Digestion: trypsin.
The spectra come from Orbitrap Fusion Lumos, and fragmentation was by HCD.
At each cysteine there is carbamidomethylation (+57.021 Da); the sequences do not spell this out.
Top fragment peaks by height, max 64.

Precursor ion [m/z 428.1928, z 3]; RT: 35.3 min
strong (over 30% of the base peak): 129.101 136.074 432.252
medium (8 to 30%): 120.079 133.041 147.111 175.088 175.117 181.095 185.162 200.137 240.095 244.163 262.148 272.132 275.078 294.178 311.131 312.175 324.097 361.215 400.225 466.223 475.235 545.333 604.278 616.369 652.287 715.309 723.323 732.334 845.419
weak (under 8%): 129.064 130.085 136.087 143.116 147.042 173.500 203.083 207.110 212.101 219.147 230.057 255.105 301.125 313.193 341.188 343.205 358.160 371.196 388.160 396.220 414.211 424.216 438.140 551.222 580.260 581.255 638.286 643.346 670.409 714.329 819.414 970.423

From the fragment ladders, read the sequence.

Converting the precursor at m/z 428.1928 (3+) to neutral mass gives 1281.557 Da.

The y series is read from the C-terminus and starts from water plus a proton (19.018):
y1 175.117: +156.099 = R
y2 312.175: +137.058 = H
y3 475.235: +163.060 = Y
y4 604.278: +129.043 = E
y5 732.334: +128.056 = Q
y6 845.419: +113.085 = L/I
What remains between the final y ion and the whole peptide (MH+)? 437.14 = unidentified residues

b ladder (N-terminus first), start = proton (1.007):
b2 324.097: +323.090 = a gap that may be C(+57.02) + Y (this step gives no order)
b3 438.140: +114.043 = N
b4 551.222: +113.082 = L/I

The steps fix (323.090 Da)NLQEYHR, where a mass stands for residues that they leave open. L = Leu or Ile.

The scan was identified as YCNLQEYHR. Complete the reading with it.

323.090: YC[Carbamidomethyl], 323.094 by calculation
The whole peptide comes to 1281.556 Da, against 1281.557 measured.

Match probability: 99%
Ions assigned: 136.074 [imm(Y)] | 175.117 [y1] | 604.278 [y4] | 732.334 [y5] | 475.235 [y3] | 715.309 [y5-NH3] | 312.175 [y2] | 324.097 [b2] | 845.419 [y6] | 133.041 [imm(C(cam))] | 388.160 [internal CNL] | 358.160 [y5-NH3++] | 414.211 [y6-H2O++] | 551.222 [b4] | 438.140 [b3] | 714.329 [y5-H2O]